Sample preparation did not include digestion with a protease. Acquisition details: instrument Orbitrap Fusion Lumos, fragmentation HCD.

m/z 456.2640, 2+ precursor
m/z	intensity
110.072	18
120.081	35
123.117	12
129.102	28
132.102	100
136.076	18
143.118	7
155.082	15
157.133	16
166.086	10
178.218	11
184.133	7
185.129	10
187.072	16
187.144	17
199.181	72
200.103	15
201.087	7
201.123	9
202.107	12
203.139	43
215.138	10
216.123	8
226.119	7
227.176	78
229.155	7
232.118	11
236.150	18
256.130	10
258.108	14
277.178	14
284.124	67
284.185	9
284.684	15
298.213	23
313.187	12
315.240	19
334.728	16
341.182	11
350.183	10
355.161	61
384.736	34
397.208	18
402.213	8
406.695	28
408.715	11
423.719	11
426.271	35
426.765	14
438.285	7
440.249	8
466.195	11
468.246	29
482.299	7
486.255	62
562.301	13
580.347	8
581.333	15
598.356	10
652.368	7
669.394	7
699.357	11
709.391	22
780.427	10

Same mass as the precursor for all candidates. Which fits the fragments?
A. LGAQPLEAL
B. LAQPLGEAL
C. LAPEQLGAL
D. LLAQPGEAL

LLAQPGEAL, labeled D.

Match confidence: confident, 99%
Peaks accounted for: 132.102 y1, 185.129 y2-H2O, 199.181 a2, 203.139 y2, 227.176 b2, 258.108 internal-GEA, 284.124 internal-PGE, 298.213 b3, 313.187 internal-LAQ, 355.161 internal-PGEA, 426.271 b4, 468.246 y5-H2O, 486.255 y5, 580.347 b6, 709.391 b7, 780.427 b8